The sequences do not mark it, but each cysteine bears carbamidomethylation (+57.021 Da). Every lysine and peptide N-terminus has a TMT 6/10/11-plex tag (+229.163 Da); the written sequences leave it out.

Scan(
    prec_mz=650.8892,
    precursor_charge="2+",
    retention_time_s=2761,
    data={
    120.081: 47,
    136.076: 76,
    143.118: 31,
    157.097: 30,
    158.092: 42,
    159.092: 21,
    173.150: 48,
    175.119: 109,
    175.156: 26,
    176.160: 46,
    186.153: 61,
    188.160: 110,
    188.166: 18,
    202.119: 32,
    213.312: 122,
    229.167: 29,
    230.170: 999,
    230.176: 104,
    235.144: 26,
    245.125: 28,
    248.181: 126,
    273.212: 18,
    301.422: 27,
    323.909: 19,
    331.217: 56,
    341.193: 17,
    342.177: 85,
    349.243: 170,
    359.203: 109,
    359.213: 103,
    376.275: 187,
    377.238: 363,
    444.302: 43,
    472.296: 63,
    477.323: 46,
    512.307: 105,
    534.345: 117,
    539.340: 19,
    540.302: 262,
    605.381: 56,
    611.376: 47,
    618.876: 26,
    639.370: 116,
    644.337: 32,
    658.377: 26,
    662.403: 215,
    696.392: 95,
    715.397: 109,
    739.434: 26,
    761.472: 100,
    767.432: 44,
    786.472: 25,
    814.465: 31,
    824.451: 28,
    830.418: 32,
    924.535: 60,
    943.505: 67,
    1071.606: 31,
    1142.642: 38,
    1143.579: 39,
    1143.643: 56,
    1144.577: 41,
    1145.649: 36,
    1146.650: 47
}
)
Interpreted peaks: 376.275 = y1 +K | 477.323 = y2 +T | 534.345 = y3 +G | 605.381 = y4 +A | 662.403 = y5 +G | 761.472 = y6 +V | 924.535 = y7 +Y | 377.238 = b1 +F | 540.302 = b2 +Y | 639.370 = b3 +V | 696.392 = b4 +G | 767.432 = b5 +A | 824.451 = b6 +G | 349.243 = a1 | 512.307 = a2 | 611.376 = a3 | 739.434 = a5 | 120.081 = Imm-F | 136.076 = Imm-Y | 230.170 = whole tag
Candidates, best first:
1. FYVGAGTK	0.99
Precursor mass error: +3.5 ppm
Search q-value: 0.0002
Source protein: V-type proton ATPase 116 kDa subunit a 2 (Atp6v0a2, P15920)
Location: 829-836
Neutral mass: 1299.764 Da

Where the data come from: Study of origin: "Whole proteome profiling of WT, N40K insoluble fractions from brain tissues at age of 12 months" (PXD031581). The analysed material came from Mus musculus. Insoluble proteome of hippocampus from 12-month-old wild-type and N40K transgenic mice (splicing-related Alzheimer's disease model) was profiled to find protein changes in insoluble fractions. Samples were TMT-multiplexed and fractionated by basic pH reverse-phase chromatography before LC-MS/MS. Sample details: run type: fraction series; material: hippocampus; time: 12 months of age; extract: RIPA-insoluble fraction (8 M urea, 2% SDS); tmt mix: wild type and N40K transgenic; fraction: 33. The peptides come from proteins digested with trypsin. Instrument used: Q Exactive HF. Fragmentation used: HCD.